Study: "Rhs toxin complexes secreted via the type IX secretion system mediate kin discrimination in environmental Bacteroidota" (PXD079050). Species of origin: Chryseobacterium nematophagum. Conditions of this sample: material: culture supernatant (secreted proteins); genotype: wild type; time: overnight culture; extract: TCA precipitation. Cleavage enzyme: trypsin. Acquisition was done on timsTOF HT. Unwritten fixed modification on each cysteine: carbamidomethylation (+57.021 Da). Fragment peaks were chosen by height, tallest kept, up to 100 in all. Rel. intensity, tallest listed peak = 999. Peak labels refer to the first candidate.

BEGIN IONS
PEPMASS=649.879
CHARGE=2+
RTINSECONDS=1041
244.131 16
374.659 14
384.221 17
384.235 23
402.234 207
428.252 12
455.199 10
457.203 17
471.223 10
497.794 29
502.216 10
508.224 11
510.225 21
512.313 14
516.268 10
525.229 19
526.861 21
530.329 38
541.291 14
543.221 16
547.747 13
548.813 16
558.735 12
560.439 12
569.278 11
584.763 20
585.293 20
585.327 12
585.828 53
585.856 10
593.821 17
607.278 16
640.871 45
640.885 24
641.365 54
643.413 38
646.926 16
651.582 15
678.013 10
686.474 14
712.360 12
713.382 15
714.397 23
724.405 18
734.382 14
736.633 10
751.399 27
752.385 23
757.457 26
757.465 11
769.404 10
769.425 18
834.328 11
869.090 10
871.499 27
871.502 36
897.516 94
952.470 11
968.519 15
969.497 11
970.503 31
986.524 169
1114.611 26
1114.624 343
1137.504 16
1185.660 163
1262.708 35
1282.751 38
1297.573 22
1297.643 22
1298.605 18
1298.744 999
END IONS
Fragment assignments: 244.131 = int KD | 384.221 = y4-H2O | 402.234 = y4 | 428.252 = b4 | 457.203 = int DNNL | 497.794 = b9++ | 512.313 = y5-H2O | 530.329 = y5 | 548.813 = y10-H2O++ | 640.871 = p-H2O++ | 641.365 = p-NH3++ | 643.413 = y6 | 751.399 = b7-H2O | 752.385 = b7-NH3 | 757.457 = y7 | 769.425 = b7 | 871.499 = y8 | 897.516 = b8 | 968.519 = y9-H2O | 969.497 = y9-NH3 | 986.524 = y9 | 1114.624 = y10 | 1185.660 = y11 | 1298.744 = p
Ranked matches:
1. LAKDNNLKPGTK (0.99)
Mods: none
Elemental formula: C56H99N17O18
Theoretical neutral mass: 1297.7354 Da
Intensity explained: 74%
Observed mass: 1297.743 Da
Residues the ladder does not order: G10-K12